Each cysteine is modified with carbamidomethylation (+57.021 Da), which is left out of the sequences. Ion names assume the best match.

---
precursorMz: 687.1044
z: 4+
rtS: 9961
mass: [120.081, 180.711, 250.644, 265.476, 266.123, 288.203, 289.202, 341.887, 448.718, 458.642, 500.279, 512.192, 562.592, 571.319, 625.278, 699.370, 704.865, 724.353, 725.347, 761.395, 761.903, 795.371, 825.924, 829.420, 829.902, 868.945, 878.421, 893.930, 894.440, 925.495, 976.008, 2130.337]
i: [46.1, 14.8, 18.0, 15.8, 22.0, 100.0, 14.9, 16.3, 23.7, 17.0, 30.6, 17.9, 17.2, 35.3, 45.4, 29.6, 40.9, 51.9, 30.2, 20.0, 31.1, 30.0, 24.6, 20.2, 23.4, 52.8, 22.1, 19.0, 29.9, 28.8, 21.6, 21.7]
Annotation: 288.203 y2 +LR; 500.279 y4 +PD; 250.644 y4(2+); 571.319 y5 +A; 699.370 y6 +Q; 704.865 y12(2+); 761.395 y13(2+) +L; 868.945 y15(2+) +SQ; 925.495 y16(2+) +L; 976.008 y17(2+) +T; 266.123 b2 +HQ; 512.192 b4 +MD; 625.278 b5 +L; 724.353 b6 +V; 795.371 b7 +A; 448.718 b8(2+) +T; 893.930 b16(2+); 829.420 y7-NH3; 878.421 b8-H2O; 120.081 Imm-F; 894.440 b16(2+) M+1
Proposed peptides:
1. HQMDLVATLSQLGLQELFQAPDLR with a sodium ion in place of a proton (+21.982 Da); the site is not settled	probable, 90%
Source protein: Alpha-2-antiplasmin (SERPINF2, P08697); Position in protein: 343-366; Taxon: Homo sapiens

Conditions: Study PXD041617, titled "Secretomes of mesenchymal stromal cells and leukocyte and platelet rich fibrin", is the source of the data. The sample comes from Homo sapiens. Recorded for this sample: material: L-PRF conditioned medium; extract: conditioned medium, 3 kDa ultrafiltration. Protein cleavage by trypsin. MS2 spectra: HCD, acquired on LTQ Orbitrap Elite.